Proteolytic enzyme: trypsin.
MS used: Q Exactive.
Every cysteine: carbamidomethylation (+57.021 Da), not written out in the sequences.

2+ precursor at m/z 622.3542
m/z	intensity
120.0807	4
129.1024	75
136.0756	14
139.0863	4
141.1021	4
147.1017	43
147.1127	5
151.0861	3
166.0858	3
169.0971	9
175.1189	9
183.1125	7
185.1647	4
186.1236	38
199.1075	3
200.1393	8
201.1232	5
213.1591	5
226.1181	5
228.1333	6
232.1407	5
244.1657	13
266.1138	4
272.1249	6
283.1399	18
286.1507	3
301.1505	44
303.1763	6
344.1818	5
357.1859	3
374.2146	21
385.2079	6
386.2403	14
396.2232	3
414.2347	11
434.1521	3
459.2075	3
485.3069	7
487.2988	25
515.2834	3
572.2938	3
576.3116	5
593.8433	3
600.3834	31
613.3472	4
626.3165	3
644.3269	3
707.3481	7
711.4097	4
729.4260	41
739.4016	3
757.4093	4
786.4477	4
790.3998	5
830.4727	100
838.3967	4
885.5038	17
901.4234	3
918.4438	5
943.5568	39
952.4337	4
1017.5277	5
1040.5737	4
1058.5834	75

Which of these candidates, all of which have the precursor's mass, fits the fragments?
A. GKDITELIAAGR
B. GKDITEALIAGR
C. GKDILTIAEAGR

Candidate A, GKDITELIAAGR. Compare the matched b and y ions: 17 for A, 14 for B and 10 for C.

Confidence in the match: firm
Matched peaks:
b2-NH3	169.0971
y1	175.1189
b2	186.1236
y2	232.1407
b3-H2O	283.1399
y3-NH3	286.1507
b3	301.1505
y3	303.1763
internal-ITE	344.1818
y4-NH3	357.1859
y4	374.2146
a4	386.2403
b4-H2O	396.2232
b4	414.2347
internal-DITE	459.2075
y5	487.2988
b5	515.2834
y11^2	593.8433
y6	600.3834
prec-H2O^2	613.3472
b6-H2O	626.3165
b6	644.3269
y7-H2O	711.4097
y7	729.4260
b7-H2O	739.4016
b7	757.4093
y8	830.4727
y9	943.5568
y10-H2O	1040.5737
y10	1058.5834
Likely also present: GAYNMMSNLSR/2 at m/z 622.28, with y5 576.3116, y6 707.3481, y7 838.3967, y8 952.4337